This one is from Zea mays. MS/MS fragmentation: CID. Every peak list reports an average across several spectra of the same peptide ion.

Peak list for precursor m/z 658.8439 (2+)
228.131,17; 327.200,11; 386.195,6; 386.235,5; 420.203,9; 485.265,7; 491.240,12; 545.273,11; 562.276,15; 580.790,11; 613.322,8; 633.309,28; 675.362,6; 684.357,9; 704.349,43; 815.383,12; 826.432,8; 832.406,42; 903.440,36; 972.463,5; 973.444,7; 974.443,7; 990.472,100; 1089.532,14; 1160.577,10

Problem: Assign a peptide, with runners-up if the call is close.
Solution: GVAVSAQAAAAN[+0.9840]GTK
Match probability: 99%

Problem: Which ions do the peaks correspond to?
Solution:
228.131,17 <b3>; 327.200,11 <b4>; 386.195,6 <VSAQ internal>; 386.235,5 <n/a>; 420.203,9 <y4>; 485.265,7 <b6>; 491.240,12 <y5>; 545.273,11 <y12^2>; 562.276,15 <y6>; 580.790,11 <y13^2>; 613.322,8 <b7>; 633.309,28 <y7>; 675.362,6 <n/a>; 684.357,9 <b8>; 704.349,43 <y8>; 815.383,12 <y9-17>; 826.432,8 <b10>; 832.406,42 <y9>; 903.440,36 <y10>; 972.463,5 <y11-18>; 973.444,7 <y11-17>; 974.443,7 <y11-17 M+1>; 990.472,100 <y11>; 1089.532,14 <y12>; 1160.577,10 <y13>

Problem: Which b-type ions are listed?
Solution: b3, b4, b6, b7, b8 and b10.